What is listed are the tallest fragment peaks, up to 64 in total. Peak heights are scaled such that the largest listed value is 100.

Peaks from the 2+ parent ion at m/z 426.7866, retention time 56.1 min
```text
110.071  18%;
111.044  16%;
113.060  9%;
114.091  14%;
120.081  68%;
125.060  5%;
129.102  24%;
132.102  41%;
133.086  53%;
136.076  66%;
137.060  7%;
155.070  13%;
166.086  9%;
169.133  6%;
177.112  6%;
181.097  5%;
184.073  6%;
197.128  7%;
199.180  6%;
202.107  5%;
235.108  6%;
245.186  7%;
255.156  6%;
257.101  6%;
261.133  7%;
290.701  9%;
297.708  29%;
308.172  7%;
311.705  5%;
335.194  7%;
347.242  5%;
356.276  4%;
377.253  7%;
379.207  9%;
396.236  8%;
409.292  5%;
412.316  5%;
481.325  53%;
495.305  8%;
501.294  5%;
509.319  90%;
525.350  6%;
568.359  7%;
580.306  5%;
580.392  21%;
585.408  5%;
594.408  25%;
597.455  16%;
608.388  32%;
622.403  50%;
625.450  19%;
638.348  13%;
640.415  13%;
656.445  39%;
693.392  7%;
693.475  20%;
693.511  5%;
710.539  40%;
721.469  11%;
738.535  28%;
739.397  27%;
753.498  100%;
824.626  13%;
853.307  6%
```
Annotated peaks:
ion	m/z
y(1)	132.102
y(2)	245.186
y(5)	585.408
y(6)	656.445
y(7)	753.498
y(7)++	377.253
b(2)	197.128
b(5)	495.305
b(6)	608.388
b(7)	721.469
y(1)-H2O	114.091
a(2)	169.133
a(6)	580.392
a(7)	693.475
internal PARA	396.236
internal PARAL	509.319
internal PARALL	622.403
Best match: VPARALLI
ID confidence: 0.99
Could also be: n/a
Mods: none
Formula: C40H73N11O9
Calculated mass: 851.5593 Da
Explained intensity: 40%
From protein: NLR family CARD domain-containing protein 3 (NLRC3, Q7RTR2)
Residues: 210-217
Neutral mass: 851.559 Da
Order taken from the database: R4-A5

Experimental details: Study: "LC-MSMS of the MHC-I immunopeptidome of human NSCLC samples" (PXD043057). Biological source: Homo sapiens. Sample details: material: lung tumor tissue; clinical group: non-small cell lung carcinoma; extract: MHC class I immunoprecipitation (W6/32), eluted peptides. No protease digestion was performed before the peptides were measured. What were the spectra measured on? orbitrap.